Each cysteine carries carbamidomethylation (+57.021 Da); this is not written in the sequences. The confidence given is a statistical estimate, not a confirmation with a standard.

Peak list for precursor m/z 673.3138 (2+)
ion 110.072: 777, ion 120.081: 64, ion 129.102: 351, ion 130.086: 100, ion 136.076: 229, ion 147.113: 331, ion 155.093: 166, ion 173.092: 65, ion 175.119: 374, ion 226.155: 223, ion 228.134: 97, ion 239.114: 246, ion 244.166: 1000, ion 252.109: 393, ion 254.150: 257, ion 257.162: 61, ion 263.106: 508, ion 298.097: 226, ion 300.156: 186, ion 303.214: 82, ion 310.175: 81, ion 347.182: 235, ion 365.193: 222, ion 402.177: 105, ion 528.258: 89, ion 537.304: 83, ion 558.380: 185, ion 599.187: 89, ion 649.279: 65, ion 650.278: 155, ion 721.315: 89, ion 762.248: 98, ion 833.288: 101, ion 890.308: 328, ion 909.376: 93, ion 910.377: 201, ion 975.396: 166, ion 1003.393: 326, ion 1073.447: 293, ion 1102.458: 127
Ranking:
- HCGEDYAGLVPK 0.99
Modified residues: only the fixed ones | Calculated monoisotopic mass: 1344.6132 Da | Neutral mass: 1344.613 Da
Labelled peaks:
ion 110.072: 777 imm. H, ion 120.081: 64 ?, ion 129.102: 351 y1-H2O, ion 130.086: 100 y1-NH3, ion 136.076: 229 imm. Y, ion 147.113: 331 y1, ion 155.093: 166 ?, ion 173.092: 65 ?, ion 175.119: 374 ?, ion 226.155: 223 y2-H2O, ion 228.134: 97 ?, ion 239.114: 246 ?, ion 244.166: 1000 y2, ion 252.109: 393 ?, ion 254.150: 257 ?, ion 257.162: 61 ?, ion 263.106: 508 ?, ion 298.097: 226 b2, ion 300.156: 186 ?, ion 303.214: 82 ?, ion 310.175: 81 ?, ion 347.182: 235 ?, ion 365.193: 222 ?, ion 402.177: 105 ?, ion 528.258: 89 ?, ion 537.304: 83 ?, ion 558.380: 185 ?, ion 599.187: 89 b5, ion 649.279: 65 ?, ion 650.278: 155 ?, ion 721.315: 89 ?, ion 762.248: 98 b6, ion 833.288: 101 b7, ion 890.308: 328 b8, ion 909.376: 93 ?, ion 910.377: 201 ?, ion 975.396: 166 a9, ion 1003.393: 326 b9, ion 1073.447: 293 ?, ion 1102.458: 127 b10

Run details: Species in the dataset: Spodoptera frugiperda and Trichoplusia ni. Conditions of this sample: strain: Sf21; material: cells; extract: tryptic peptides, high pH reversed-phase prefractionated; method: MaxQuant Andromeda peak list, HCD FTMS. The protein sample was treated with trypsin for digestion. Fragment m/z values are singly charged equivalents where a charge could be assigned, and as recorded otherwise.